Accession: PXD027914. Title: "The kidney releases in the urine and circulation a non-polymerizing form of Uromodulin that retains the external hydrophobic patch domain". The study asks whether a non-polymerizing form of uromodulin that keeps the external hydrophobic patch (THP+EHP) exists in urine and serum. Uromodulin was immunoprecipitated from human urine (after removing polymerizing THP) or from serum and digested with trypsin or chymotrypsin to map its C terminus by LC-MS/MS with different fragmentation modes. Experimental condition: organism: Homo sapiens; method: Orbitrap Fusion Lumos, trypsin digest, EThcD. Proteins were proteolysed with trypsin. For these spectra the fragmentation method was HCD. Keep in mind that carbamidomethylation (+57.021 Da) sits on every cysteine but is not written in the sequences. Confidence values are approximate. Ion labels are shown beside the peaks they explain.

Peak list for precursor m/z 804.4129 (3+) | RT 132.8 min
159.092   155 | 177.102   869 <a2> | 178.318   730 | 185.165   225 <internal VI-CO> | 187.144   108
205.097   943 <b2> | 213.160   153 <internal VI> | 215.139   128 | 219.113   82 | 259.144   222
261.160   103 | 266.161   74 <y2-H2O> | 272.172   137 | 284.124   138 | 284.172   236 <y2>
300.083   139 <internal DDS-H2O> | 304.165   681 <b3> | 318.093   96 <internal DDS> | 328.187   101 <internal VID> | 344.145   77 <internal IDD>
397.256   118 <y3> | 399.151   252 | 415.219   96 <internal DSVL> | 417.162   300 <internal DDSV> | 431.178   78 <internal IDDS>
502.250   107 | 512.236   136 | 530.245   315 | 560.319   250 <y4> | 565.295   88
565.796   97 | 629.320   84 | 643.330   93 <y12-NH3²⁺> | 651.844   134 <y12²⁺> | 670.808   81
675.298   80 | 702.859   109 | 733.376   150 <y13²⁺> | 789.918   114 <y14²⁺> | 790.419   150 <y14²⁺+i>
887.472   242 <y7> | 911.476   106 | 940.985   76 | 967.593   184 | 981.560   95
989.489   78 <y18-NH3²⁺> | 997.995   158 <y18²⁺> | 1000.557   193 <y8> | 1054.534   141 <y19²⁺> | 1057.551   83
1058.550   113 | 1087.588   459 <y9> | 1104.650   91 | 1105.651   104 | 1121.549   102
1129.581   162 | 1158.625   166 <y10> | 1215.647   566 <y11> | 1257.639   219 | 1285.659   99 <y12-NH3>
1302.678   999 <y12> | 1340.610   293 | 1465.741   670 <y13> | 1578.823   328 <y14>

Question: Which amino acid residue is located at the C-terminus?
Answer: Lysine, i.e. K.

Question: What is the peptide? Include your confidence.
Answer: GFVIDDSVLYSGASLNNVYLHK [99%]

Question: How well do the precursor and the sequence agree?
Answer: The calculated m/z comes out at 804.4129, for an error of 0.0 ppm.